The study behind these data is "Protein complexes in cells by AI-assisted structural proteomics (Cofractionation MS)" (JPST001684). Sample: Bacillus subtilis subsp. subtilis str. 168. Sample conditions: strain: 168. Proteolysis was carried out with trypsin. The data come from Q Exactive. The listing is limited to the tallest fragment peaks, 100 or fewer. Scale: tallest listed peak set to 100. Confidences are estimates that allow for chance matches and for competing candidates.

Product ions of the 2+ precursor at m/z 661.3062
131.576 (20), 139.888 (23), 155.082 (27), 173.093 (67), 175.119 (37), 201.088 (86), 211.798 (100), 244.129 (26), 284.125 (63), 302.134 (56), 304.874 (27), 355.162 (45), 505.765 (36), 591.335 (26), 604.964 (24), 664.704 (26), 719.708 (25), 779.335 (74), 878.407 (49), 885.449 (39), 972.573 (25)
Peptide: AETAAVM(+15.99)AEEQR
Certainty: 0.90
PTMs: oxidation on M7; Molecular formula: C52H88N16O22S; Monoisotopic mass: 1320.5980 Da; Precursor mass error: -0.1 ppm; Share of listed intensity explained: 56%; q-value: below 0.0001; From protein: Phage shock protein A homolog (ydjF, P54617); Position in protein: 45-56; Species: Bacillus subtilis; Precursor neutral mass: 1320.598 Da; Residues whose order the peaks leave open: A1-E2, M7-Q11
Annotated peaks: [(173.093, "a2"), (175.119, "y1"), (201.088, "b2"), (244.129, "internal TAA"), (284.125, "b3-H2O"), (302.134, "b3"), (355.162, "b4-H2O"), (779.335, "y6"), (878.407, "y7")]